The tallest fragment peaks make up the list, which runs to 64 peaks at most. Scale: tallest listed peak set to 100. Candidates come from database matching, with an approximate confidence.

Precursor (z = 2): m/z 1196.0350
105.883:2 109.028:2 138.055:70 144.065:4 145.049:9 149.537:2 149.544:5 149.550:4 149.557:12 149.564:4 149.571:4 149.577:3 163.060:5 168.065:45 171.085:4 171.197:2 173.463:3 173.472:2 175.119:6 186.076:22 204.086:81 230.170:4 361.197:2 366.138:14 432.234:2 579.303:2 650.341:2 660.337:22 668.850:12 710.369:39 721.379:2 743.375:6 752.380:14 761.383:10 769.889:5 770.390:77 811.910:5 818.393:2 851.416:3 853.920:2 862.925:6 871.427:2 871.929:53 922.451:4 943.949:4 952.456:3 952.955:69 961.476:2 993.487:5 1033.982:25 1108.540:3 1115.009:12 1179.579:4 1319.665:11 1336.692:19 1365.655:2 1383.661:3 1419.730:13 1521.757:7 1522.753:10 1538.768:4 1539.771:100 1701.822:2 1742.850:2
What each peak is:
Y1	1539.77
HexNAc	204.09
Y1^2	770.39
HexNAc fragment	138.06
Y3^2	952.96
Y2^2	871.93
HexNAc-2H2O	168.07
Y4^2	1033.98
HexNAc-H2O	186.08
Y0	1336.69
HexHexNAc	366.14
Y5^2	1115.01
Y0^2	668.85
y1	175.12
y9	993.49
y8	922.45
whole tag	230.17
HexNAc fragment	144.07
Y2	1742.85
y4	579.30
y3	432.23
y6	721.38
y5	650.34
y7-NH3	818.39
y2	361.20
First choice: (tmt)-N(HexNAc2Hex4)ASNAAFAWR
Probability: 0.90
Lower-ranked matches: n/a
Chemical formula: C97[13C]4H156N19[15N]O46
Error: -1.4 ppm
Cleavages seen: 8 of 9
From protein: Putative FAD binding protein (CTHT_0046740, G0S9Q6)
Position in protein: 415-424
Residues the ladder does not order: S3-N4

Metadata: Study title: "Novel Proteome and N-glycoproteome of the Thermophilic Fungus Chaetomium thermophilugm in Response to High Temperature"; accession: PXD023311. The origin of the sample is Thermochaetoides thermophila. Sample conditions: strain: CGMCC 3.17990; material: mycelium; medium: CCM medium; time: 3 days growth; temperature: 30, 50 and 55 °C mixed in one TMT set; fraction: 18. The proteins were cleaved with trypsin. Instrument: Q Exactive Plus, HCD.